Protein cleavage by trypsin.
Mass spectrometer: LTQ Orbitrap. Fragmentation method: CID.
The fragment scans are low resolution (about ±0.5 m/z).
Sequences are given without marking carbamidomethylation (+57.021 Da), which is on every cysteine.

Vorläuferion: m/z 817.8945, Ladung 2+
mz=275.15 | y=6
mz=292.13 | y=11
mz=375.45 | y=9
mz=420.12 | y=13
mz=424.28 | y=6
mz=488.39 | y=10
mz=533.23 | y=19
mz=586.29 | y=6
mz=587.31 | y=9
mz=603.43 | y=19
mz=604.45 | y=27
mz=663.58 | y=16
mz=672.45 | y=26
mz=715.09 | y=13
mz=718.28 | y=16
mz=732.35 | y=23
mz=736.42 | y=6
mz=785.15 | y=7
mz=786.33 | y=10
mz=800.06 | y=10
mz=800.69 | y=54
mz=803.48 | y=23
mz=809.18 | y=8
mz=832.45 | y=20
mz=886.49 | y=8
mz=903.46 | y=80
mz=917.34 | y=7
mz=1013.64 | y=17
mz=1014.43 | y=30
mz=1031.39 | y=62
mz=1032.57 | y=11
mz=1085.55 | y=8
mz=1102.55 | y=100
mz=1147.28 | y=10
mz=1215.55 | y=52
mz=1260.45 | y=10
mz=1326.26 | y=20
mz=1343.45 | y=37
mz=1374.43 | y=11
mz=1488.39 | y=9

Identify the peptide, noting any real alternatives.
YQQLAQANDDLNNK
Assignment confidence: 0.99

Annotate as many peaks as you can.
- b2-NH3, 275.15
- b2, 292.13
- y3, 375.45
- b3, 420.12
- y4, 488.39
- b4, 533.23
- b5-NH3, 587.31
- y5, 603.43
- b5, 604.45
- y12-H2O++, 663.58
- y12++, 672.45
- y6, 718.28
- b6, 732.35
- y13++, 736.42
- b7-H2O, 785.15
- b7-NH3, 786.33
- b7, 803.48
- y7, 832.45
- y8-NH3, 886.49
- y8, 903.46
- b8, 917.34
- b9-H2O or y9-NH3, 1014.43
- y9, 1031.39
- y10-NH3, 1085.55
- y10, 1102.55
- b10, 1147.28
- y11, 1215.55
- b11, 1260.45
- y12, 1343.45
- b12, 1374.43

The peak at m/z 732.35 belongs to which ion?
The annotation at m/z 732.35 is b6, which stands for the first 6 residues (YQQLAQ), charge 1+.

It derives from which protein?
Glucose-6-phosphate isomerase (pgi, A0A5D0WNW3, Acetobacterium wieringae), residues 21 to 34; number of other genes with the same peptide: 1.